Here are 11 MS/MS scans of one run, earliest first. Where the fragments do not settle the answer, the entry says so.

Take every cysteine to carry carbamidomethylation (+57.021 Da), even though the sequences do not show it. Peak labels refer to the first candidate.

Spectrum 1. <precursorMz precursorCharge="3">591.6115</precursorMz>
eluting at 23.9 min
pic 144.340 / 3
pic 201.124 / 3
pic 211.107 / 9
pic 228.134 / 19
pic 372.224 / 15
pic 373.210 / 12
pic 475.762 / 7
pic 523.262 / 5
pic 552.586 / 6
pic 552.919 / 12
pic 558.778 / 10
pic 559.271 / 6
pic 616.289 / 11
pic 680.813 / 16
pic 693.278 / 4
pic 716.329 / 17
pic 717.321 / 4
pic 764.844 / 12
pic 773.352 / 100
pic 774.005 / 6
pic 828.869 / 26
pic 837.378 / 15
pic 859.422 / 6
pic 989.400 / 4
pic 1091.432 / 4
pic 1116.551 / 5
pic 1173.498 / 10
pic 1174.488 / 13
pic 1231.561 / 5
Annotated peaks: 373.210 = y3, 859.422 = y7, 523.262 = y8++, 1116.551 = y9, 558.778 = y9++, 1231.561 = y10, 616.289 = y10++, 680.813 = y11++, 716.329 = y12++, 773.352 = y13++, 837.378 = y14++, 228.134 = b2, 764.844 = y13-NH3++, 828.869 = y14-NH3++, 211.107 = b2-NH3
Leading candidate: VQNAEDAWNTRDPQ(deam)K, probability 0.60; else VQNAEDAWN(deam)TRDPQK, probability 0.35
Protein: SnoaL-like domain protein (FEAC_10700, A0A0D8FV33)
Residues: 20-34
Protein's organism: Ferrimicrobium acidiphilum
Precursor neutral mass: 1771.813 Da

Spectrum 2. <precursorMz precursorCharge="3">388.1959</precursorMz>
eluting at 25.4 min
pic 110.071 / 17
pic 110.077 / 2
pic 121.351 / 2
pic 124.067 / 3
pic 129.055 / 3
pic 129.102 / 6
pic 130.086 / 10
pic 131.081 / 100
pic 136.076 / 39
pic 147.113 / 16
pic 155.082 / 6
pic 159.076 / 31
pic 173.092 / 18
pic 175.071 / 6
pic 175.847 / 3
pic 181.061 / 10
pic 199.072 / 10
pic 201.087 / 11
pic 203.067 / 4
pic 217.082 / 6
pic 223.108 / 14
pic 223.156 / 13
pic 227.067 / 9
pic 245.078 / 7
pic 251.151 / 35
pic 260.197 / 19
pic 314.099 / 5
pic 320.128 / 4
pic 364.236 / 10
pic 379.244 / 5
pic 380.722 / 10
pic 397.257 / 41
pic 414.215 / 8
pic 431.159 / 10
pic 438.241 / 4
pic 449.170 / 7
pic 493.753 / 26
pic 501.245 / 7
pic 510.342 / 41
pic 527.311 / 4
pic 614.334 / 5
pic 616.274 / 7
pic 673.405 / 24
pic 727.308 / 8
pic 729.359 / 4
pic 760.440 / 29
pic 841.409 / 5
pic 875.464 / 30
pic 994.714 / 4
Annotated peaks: 147.113 = y1, 260.197 = y2, 397.257 = y3, 510.342 = y4, 673.405 = y5, 760.440 = y6, 380.722 = y6++, 875.464 = y7, 438.241 = y7++, 159.076 = b2, 129.102 = y1-H2O, 130.086 = y1-NH3, 379.244 = y3-H2O, 493.753 = y8-H2O++, 131.081 = a2, 173.092 = internal AE-CO, 175.071 = internal DS-CO, 201.087 = internal AE, 203.067 = internal DS, 217.082 = internal ED-CO, 223.156 = internal LH-CO, 227.067 = internal ED-H2O, 245.078 = internal ED, 251.151 = internal LH, 364.236 = internal LHL, 414.215 = internal YLH, 501.245 = internal SYLH, 110.071 = Imm-H, 136.076 = Imm-Y
Leading candidate: SAEDSYLHLK, probability 0.99
Error: -0.6 ppm
Bonds covered: 8 of 9
Protein: Putative transcriptional regulator YvhJ (yvhJ, A0A0D8FXJ1)
Residues: 150-159
Protein's organism: Ferrimicrobium acidiphilum
Precursor neutral mass: 1161.566 Da

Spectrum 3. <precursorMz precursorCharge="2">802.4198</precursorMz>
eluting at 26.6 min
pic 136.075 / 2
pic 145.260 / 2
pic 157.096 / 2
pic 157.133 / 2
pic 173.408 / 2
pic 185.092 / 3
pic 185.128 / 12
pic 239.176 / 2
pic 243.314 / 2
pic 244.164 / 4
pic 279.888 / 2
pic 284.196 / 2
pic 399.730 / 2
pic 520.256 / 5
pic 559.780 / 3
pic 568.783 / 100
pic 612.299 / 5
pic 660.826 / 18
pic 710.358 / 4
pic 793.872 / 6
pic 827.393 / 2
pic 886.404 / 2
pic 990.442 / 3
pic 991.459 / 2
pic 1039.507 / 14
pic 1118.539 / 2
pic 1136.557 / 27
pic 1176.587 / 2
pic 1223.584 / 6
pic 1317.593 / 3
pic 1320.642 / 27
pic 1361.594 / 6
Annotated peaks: 1039.507 = y10, 520.256 = y10++, 1136.557 = y11, 568.783 = y11++, 1223.584 = y12, 612.299 = y12++, 1320.642 = y13, 660.826 = y13++, 710.358 = y14++, 185.128 = b2, 284.196 = b3, 1118.539 = y11-H2O, 559.780 = y11-H2O++, 157.133 = a2, 157.096 = internal PS-CO, 185.092 = internal PS, 136.075 = Imm-Y
Leading candidate: LAVPSPPGTTQSSAYK, probability 0.90
Error: -0.2 ppm
Bonds covered: 5 of 15
Protein: Uncharacterized protein (FEAC_08730, A0A0D8FWT2)
Residues: 199-214
Protein's organism: Ferrimicrobium acidiphilum
Precursor neutral mass: 1602.825 Da

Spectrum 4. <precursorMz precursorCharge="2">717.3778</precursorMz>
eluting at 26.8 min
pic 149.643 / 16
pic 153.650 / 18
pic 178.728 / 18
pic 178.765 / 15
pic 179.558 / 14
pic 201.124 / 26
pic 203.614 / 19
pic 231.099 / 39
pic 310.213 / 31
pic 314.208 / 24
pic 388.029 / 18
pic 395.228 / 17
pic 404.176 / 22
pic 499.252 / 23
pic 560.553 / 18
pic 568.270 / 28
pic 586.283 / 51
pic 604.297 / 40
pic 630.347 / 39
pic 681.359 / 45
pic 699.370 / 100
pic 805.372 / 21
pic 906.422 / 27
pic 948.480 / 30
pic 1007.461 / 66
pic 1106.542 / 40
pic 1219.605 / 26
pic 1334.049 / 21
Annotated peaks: 805.372 = y8, 906.422 = y9, 1007.461 = y10, 1106.542 = y11, 1219.605 = y12, 310.213 = b3-H2O, 314.208 = internal TIV
Leading candidate: ITIVTTAESDAQGK, probability 0.90
Error: +0.1 ppm
Bonds covered: 5 of 13
Protein: Large ribosomal subunit protein uL5 (rplE, A0A0D8FXN9)
Residues: 161-174
Protein's organism: Ferrimicrobium acidiphilum
Precursor neutral mass: 1432.741 Da

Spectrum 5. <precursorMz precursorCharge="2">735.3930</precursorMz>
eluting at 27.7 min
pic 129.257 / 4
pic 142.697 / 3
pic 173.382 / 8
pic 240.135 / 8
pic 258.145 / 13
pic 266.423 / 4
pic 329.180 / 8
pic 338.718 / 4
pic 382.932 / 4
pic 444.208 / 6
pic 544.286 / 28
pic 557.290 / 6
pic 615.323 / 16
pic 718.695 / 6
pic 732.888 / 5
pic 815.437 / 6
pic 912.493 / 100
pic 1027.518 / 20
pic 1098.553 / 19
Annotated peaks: 544.286 = y5, 615.323 = y6, 815.437 = y8, 912.493 = y9, 1027.518 = y10, 1098.553 = y11, 258.145 = b3, 557.290 = b6, 240.135 = b3-H2O, 329.180 = internal GSLA
Leading candidate: IGSLADPSLAPGQSR picked at isotope +1, probability 0.99
Bonds covered: 7 of 14
Protein: Pseudouridine synthase (rluB, A0A0D8FSC5)
Residues: 196-210
Protein's organism: Ferrimicrobium acidiphilum
Precursor neutral mass: 1468.771 Da (M+1 peak)

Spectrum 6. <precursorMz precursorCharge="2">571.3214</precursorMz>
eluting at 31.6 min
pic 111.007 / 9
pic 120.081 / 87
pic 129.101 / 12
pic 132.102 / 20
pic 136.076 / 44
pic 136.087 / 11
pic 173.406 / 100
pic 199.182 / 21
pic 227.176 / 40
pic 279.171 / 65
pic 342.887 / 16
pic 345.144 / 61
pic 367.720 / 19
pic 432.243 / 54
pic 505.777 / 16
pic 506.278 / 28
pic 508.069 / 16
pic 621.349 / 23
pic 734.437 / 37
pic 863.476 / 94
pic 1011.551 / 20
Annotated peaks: 132.102 = y1, 279.171 = y2, 621.349 = b6, 734.437 = b7, 367.720 = b7++, 863.476 = b8, 432.243 = b8++, 505.777 = b9++, 120.081 = Imm-F
Leading candidate: KAQHGVLEFL, probability 0.80
Precursor neutral mass: 1140.628 Da

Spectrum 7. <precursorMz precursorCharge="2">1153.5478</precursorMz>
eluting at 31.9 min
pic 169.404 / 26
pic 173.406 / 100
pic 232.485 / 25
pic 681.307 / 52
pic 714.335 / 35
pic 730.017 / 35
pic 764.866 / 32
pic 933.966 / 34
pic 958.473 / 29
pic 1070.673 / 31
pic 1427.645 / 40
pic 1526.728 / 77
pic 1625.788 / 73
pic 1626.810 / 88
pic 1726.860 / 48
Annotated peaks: 681.307 = y8, 1427.645 = b12, 714.335 = b12++, 1526.728 = b13, 1625.788 = b14, 1726.860 = b15, 933.966 = b17-H2O++
Leading candidate: VVVDGWNRDEQEVVTGTASSAS, probability 0.60
Precursor neutral mass: 2305.081 Da

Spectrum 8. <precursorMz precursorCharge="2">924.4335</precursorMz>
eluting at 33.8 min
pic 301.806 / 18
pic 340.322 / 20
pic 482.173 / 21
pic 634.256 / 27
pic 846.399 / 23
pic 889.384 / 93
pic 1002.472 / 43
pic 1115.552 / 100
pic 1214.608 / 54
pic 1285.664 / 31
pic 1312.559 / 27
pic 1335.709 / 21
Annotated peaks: 889.384 = y7, 1002.472 = y8, 1115.552 = y9, 1214.608 = y10, 1285.664 = y11, 634.256 = b6, 846.399 = b8
Leading candidate: FDDNAAVLINDQMQ(deam)PR, probability 0.35; else FDDNAAVLINDQ(deam)MQPR, probability 0.35; else FDDNAAVLIN(deam)DQMQPR, probability 0.20
Protein: Large ribosomal subunit protein uL14 (rplN, A0A0D8FYR2)
Residues: 79-94
Protein's organism: Ferrimicrobium acidiphilum
Precursor neutral mass: 1846.852 Da

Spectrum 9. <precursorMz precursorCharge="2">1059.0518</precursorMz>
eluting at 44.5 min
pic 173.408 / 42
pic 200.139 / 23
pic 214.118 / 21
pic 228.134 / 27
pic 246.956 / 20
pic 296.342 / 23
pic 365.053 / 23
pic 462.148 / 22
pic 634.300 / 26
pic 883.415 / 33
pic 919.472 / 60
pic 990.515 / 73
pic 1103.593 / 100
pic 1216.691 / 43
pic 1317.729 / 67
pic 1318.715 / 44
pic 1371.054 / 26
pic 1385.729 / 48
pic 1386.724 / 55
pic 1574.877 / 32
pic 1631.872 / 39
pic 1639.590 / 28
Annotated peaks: 634.300 = y6, 919.472 = y9, 990.515 = y10, 1103.593 = y11, 1216.691 = y12, 1317.729 = y13, 1574.877 = y16, 1631.872 = y17, 228.134 = b2, 883.415 = b9-H2O, 200.139 = a2
Leading candidate: NIEEGGSLTILATALVEN(deam)GSK, probability 0.80
Precursor neutral mass: 2116.089 Da

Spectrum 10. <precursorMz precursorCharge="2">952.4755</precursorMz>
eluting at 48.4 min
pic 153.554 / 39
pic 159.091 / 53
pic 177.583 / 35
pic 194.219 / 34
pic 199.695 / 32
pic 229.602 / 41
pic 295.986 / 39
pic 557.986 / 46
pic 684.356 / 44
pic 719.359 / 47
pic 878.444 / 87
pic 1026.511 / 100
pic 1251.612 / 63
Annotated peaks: 878.444 = y7, 684.356 = b6, 1026.511 = b9, 1251.612 = b11, 159.091 = Imm-W
Leading candidate: QALEELVDQPQWISTF, probability 0.60
Precursor neutral mass: 1902.936 Da

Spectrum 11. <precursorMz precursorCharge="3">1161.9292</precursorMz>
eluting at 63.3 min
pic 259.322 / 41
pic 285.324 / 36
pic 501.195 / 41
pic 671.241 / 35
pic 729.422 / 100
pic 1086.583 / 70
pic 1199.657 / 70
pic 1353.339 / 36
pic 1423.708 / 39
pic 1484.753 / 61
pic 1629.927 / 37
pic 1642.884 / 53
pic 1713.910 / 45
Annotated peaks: 729.422 = y7, 1086.583 = y10, 1199.657 = y11, 1642.884 = y16, 1713.910 = y17, 501.195 = b5, 1423.708 = b14
Leading candidate: Q(deam)DQGAPLSVAEQVVSIFAGTN(deam)GLLDELPVADVTK, probability 0.30; else QDQ(deam)GAPLSVAEQVVSIFAGTN(deam)GLLDELPVADVTK, probability 0.20
Precursor neutral mass: 3482.766 Da

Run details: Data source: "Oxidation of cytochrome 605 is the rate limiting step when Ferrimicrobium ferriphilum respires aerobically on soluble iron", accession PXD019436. Derived from Ferrimicrobium acidiphilum DSM 19497. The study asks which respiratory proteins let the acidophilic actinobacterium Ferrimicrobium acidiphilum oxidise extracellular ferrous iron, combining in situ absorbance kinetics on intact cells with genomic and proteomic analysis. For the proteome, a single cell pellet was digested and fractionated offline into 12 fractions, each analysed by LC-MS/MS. Recorded for this sample: strain: DSM 19497; material: cells. Protein digestion was performed with trypsin. These are HCD spectra acquired on Orbitrap Fusion.